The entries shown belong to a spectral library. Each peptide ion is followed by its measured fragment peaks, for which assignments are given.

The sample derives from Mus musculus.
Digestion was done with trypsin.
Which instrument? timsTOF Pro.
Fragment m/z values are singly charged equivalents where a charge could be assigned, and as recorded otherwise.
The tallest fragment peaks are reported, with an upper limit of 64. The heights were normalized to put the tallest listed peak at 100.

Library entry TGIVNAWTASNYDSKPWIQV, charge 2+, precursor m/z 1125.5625
226.126 5
272.154 7
343.228 5
359.226 6 y3
365.143 5 int(SNY)
371.223 7 b4
485.269 5 b5
485.280 4
492.203 4
534.180 5
539.280 11 b6-17
556.310 9 b6
557.277 5
560.187 4
564.259 9
572.262 5
634.939 6
636.240 4
642.358 33 y5
643.312 5
698.390 4
714.391 7 a7
715.406 6
725.354 9 b7-17
733.354 7
742.385 31 b7
746.365 5 y13-17(2+)
755.276 4
770.459 7 y6
808.394 4
817.398 5
844.414 5 b16-18(2+)
846.467 4
867.384 4
897.453 5 b9-17
898.471 6
909.375 5
914.475 5 b9
916.474 7
931.955 8 y16-17(2+)
937.443 4 b17-18(2+)
947.454 5
972.510 4 y8
973.527 8
989.494 8
994.471 5 b18-17(2+)
1003.495 9
1041.019 4
1041.438 5
1076.949 4
1097.540 5 b11-18
1110.024 5
1117.507 11
1118.060 16
1127.437 6
1253.727 4
1326.976 4
1336.676 4 y11
1408.708 4
1508.758 4 y13
2133.053 4 b19
2167.526 9
2251.124 100
2255.108 49
How sure: 99%

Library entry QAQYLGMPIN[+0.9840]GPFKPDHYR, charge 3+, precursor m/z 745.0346
238.113 5
266.109 6
283.139 6
310.150 9 b3-18
311.137 12 b3-17
313.139 4
326.171 7 int(PIN[+0.9840])
328.160 14 b3
365.172 6
370.207 6
446.203 12
457.168 7
463.227 5 a4
474.195 13 b4-17
475.240 6 y3
476.250 13 int(AQYL)
480.212 6
491.227 7 b4
514.235 5
520.287 6
521.259 5
530.277 7 y8(2+)
559.774 9
584.784 5
587.284 12 b5-17
590.298 5
594.272 5
629.312 5
644.307 13 b6-17
650.991 4
661.330 4 b6
678.353 7
687.319 51 y5
692.356 4
703.833 5
722.367 21
722.856 4
733.695 6
734.361 4
774.352 18 b7-18
792.370 5 b7
853.459 5
871.395 5
879.445 6
897.472 7
903.950 4
945.479 5
954.998 7
1008.997 5
1017.513 4
1059.533 18 y8
1116.558 45 y9
1231.579 21 y10
1231.594 10
1253.625 15
1441.723 64 y12
1611.767 11 y14-18
1629.798 100 y14
1742.867 53 y15
1905.928 42 y16
2033.992 13 y17
2106.038 8
2197.100 9
2215.080 81
How sure: 99%

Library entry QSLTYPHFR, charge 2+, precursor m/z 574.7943
235.113 2
237.125 2
305.160 2 y2-17
311.167 2 b3-18
312.154 2 b3-17
322.186 5 y2
323.140 2
329.126 2
375.232 3
394.208 6
395.194 10
413.202 9 b4-17
437.252 2
442.218 9 y3-17
459.245 12 y3
496.268 3
498.250 2
513.248 2
524.751 2
530.270 4
539.271 19 y4-17
547.283 3
548.273 3
556.297 100 y4
561.292 2
565.838 2
588.346 3
596.267 2
618.238 2
628.318 1
645.366 18
669.386 2
688.354 2
699.361 2
701.358 3
719.361 46 y5
731.403 3
746.413 11
792.406 3
802.401 2 y6-18
803.382 4 y6-17
804.397 2
809.393 2 b7-18
816.419 2
819.315 2
820.408 72 y6
872.469 2
893.487 9
910.434 3
912.433 3
915.479 5 y7-18
933.495 27 y7
938.485 2
939.438 2
990.534 2
1002.425 2
1003.517 3
1020.534 14
1042.504 2
1088.482 2
1130.574 21
1132.552 20
1147.695 22
1150.557 30
How sure: 99%

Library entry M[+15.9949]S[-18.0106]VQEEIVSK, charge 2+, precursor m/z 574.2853
234.143 2 y2
333.211 2 y3
545.200 1
674.244 2
702.275 13 b6
704.381 2 y6
787.363 4 a7
815.360 14 b7
832.442 2 y7
886.432 3 a8
914.428 9 b8
931.511 1 y8
1001.460 3 b9
1019.475 1
1129.554 2
1147.564 100 precursor
How sure: 90%